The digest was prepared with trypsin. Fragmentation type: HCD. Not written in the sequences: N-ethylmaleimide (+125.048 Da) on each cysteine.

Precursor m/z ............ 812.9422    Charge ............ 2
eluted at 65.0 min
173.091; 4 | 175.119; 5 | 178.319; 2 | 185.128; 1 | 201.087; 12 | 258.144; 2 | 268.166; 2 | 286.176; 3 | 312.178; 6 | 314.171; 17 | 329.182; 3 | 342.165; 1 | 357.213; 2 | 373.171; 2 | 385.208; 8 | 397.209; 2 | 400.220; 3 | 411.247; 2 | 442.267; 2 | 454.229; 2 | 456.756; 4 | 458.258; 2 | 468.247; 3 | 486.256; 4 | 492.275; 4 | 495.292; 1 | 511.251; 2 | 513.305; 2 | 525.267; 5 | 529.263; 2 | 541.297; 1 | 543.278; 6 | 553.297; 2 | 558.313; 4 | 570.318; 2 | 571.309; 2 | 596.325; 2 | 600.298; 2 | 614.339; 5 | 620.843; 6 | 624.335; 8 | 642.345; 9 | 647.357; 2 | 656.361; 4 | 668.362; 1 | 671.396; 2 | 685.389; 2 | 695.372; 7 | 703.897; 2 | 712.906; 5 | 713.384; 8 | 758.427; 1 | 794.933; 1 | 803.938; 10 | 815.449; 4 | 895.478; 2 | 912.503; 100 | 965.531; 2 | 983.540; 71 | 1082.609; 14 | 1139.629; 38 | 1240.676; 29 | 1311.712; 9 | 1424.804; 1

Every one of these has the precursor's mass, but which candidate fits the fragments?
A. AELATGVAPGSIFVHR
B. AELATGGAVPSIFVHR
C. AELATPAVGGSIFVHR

A
Matched b and y ions per candidate: 27 for A, 22 for B and 19 for C.

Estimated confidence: secure
Assignments: a2 (173.091), y1 (175.119), internal LA (185.128), b2 (201.087), internal TGV (258.144), internal VAP (268.166), a3 (286.176), y2 (312.178), b3 (314.171), internal ATGV (329.182), a4 (357.213), b4 (385.208), y3 (411.247), y8 2+ (456.756), a5 (458.258), b5-H2O (468.247), b5 (486.256), y9 2+ (492.275), b6-H2O (525.267), b6 (543.278), y4 (558.313), y11 2+ (570.318), y12 2+ (620.843), b7-H2O (624.335), b7 (642.345), y13-H2O 2+ (647.357), y13 2+ (656.361), y5 (671.396), a8 (685.389), b8-H2O (695.372), y14-H2O 2+ (703.897), y14 2+ (712.906), b8 (713.384), y6 (758.427), prec-H2O 2+ (803.938), y7 (815.449), y8-NH3 (895.478), y8 (912.503), y9-H2O (965.531), y9 (983.540), y10 (1082.609), y11 (1139.629), y12 (1240.676), y13 (1311.712), y14 (1424.804)